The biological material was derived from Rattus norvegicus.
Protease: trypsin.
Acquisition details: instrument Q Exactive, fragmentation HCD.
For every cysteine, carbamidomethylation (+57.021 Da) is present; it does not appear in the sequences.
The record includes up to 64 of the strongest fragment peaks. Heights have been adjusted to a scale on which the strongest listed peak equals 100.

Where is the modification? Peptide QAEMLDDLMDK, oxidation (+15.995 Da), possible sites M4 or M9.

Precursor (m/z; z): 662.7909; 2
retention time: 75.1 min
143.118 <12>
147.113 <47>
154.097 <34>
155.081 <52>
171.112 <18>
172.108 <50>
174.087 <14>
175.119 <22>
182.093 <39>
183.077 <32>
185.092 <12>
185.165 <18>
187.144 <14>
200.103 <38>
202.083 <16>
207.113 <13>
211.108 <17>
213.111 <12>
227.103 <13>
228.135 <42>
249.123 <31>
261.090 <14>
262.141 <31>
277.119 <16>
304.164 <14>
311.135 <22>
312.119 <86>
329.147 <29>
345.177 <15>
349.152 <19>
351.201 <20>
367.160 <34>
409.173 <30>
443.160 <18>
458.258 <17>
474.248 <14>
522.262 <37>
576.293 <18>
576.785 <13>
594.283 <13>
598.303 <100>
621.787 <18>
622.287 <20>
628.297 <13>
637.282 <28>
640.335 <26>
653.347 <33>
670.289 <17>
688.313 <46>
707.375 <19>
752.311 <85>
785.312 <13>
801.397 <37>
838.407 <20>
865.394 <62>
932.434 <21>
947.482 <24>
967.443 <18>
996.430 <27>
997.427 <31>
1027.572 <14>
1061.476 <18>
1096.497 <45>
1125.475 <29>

M9, not M4, is consistent with y4 at 522.262, y6 at 752.311 and y7 at 865.394. The peptide is QAEMLDDLM(+15.99)DK, with the modification on M9.

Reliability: firm
Labelled peaks:
147.113,y1
262.141,y2
409.173,y3
522.262,y4
637.282,y5
752.311,y6
865.394,y7
996.430,y8
1125.475,y9
200.103,b2
329.147,b3
345.177,y3-CH4SO
458.258,y4-CH4SO
688.313,y6-CH4SO
801.397,y7-CH4SO
932.434,y8-CH4SO
1061.476,y9-CH4SO
182.093,b2-H2O
183.077,b2-NH3
311.135,b3-H2O
312.119,b3-NH3
443.160,b4-NH3
670.289,b6-H2O
785.312,b7-H2O
172.108,a2
261.090,EM internal
997.427,y8+i
Another precursor seems to contribute: VQEEMLNEGFK [z=2] - b2 228.135, y3 351.201, y5 594.283, y6 707.375, y7 838.407, y9 1096.497